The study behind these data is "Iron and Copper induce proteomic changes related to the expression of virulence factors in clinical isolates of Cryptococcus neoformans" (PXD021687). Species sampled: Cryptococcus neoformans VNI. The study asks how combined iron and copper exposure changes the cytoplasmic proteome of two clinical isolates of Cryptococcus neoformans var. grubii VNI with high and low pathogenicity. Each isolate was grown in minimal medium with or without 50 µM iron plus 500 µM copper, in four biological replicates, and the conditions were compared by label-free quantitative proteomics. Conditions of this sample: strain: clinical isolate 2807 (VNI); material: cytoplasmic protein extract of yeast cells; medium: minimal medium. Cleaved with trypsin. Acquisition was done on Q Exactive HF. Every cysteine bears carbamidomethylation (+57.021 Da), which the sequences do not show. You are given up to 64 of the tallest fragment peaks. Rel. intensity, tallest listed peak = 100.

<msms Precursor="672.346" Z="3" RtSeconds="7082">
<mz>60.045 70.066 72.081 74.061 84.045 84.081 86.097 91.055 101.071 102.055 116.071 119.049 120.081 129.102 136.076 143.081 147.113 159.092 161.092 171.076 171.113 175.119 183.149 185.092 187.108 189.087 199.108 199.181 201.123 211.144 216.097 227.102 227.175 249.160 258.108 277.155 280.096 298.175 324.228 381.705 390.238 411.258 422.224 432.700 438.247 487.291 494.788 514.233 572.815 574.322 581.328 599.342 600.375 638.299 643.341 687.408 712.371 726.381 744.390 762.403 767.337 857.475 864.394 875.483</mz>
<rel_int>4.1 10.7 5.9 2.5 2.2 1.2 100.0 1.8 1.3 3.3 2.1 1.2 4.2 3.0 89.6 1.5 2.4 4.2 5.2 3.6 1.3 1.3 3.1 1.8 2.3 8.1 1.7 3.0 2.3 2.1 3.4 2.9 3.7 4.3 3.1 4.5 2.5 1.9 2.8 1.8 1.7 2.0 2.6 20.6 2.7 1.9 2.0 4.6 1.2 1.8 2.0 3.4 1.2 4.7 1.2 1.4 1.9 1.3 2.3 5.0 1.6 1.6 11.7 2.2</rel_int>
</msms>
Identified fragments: 147.113 y1 | 74.061 y1^2 | 161.092 y3^2 | 422.224 y4 | 638.299 y6 | 767.337 y7 | 864.394 y8 | 432.700 y8^2 | 514.233 y9^2 | 189.087 b2 | 599.342 b6 | 762.403 b7 | 875.483 b8 | 129.102 y1-18 | 171.076 b2-18 | 258.108 b3-18 | 581.328 b6-18 | 744.390 b7-18 | 857.475 b8-18 | 183.149 internal PI-28 | 185.092 internal SP | 199.108 internal PE-28 | 199.181 internal IL-28 | 211.144 internal PI | 227.102 internal PE | 227.175 internal IL | 249.160 internal LY-28 | 277.155 internal LY | 298.175 internal SPI | 324.228 internal PIL | 390.238 internal ILY | 411.258 internal SPIL | 487.291 internal PILY | 600.375 internal PILYI | 60.045 imm S | 70.066 imm P | 84.045 imm E-18 | 84.081 imm K-17 | 86.097 imm L/I | 102.055 imm E | 136.076 imm Y
Match: TSSPILYILYPESETSSK
Probability: 99%
Mods: none | Elemental formula: C91H143N19O32 | Monoisotopic mass: 2014.0147 Da | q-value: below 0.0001 | From protein: GAMM1 protein (CNAG_06946, J9VKZ1) | Measured neutral mass: 2014.016 Da | Stretches of unproven order: T1-S2, S3-L6, S13-E14